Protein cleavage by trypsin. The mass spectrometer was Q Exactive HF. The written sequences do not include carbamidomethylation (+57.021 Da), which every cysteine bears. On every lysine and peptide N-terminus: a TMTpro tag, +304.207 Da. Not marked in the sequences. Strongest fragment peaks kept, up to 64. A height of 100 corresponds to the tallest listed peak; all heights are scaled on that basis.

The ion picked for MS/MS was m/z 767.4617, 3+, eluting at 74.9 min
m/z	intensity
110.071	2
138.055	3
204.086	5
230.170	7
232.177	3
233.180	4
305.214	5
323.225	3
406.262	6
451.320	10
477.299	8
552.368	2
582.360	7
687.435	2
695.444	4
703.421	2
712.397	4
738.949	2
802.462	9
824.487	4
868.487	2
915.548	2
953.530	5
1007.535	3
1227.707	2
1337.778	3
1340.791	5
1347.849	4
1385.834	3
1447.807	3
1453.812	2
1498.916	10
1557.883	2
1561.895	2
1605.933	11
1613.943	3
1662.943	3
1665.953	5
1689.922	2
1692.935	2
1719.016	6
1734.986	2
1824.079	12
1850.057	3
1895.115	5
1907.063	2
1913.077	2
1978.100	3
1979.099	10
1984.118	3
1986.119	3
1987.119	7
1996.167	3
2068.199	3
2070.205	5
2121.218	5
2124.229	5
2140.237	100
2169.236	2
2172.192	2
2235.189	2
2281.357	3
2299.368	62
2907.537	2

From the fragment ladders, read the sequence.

Taking the precursor at m/z 767.4617 with its charge of 3+, we get a neutral mass of 2299.363 Da.

Stepping through the y ions from the C-terminus, beginning from water plus a proton (19.018):
y1 451.320: +432.302 = K(+304.21)
y2 582.360: +131.040 = M
y3 695.444: +113.084 = L/I
y4 824.487: +129.043 = E
y5 953.530: +129.043 = E
y6 1385.834: +432.304 = K(+304.21)
y7 1498.916: +113.082 = L/I
y8 1613.943: +115.027 = D
y10 1824.079: +210.136 = a gap consistent with L/I + P
y11 1895.115: +71.036 = A
From the last y ion up to MH+: 405.26 = T with the terminal +304.21

b series | from N-terminus | start H+ (1.007):
b1 406.262: +405.255 = T with the terminal +304.21
b2 477.299: +71.037 = A
b4 687.435: +210.136 = a gap consistent with L/I + P
b5 802.462: +115.027 = D
b6 915.548: +113.086 = L/I
b7 1347.849: +432.301 = K(+304.21)
b9 1605.933: +258.084 = a gap consistent with E + E
b10 1719.016: +113.083 = L/I
b11 1850.057: +131.041 = M
Step from the last b ion to MH+ less water: 432.30 = K(+304.21)

Partial sequence: TA{210.136}DLKEELMK. L stands for leucine or isoleucine, which have the same mass.

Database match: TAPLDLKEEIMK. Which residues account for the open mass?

Gap 210.136 -> PL (210.137)
The peptide's calculated mass is 2299.364 Da.

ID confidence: 99%
Fragment assignments:
451.320	y1
582.360	y2
695.444	y3
824.487	y4
953.530	y5
1385.834	y6
1498.916	y7
1613.943	y8
1824.079	y10
1895.115	y11
406.262	b1
477.299	b2
687.435	b4
802.462	b5
915.548	b6
1347.849	b7
738.949	b8²⁺
1605.933	b9
1719.016	b10
1850.057	b11
305.214	tag ion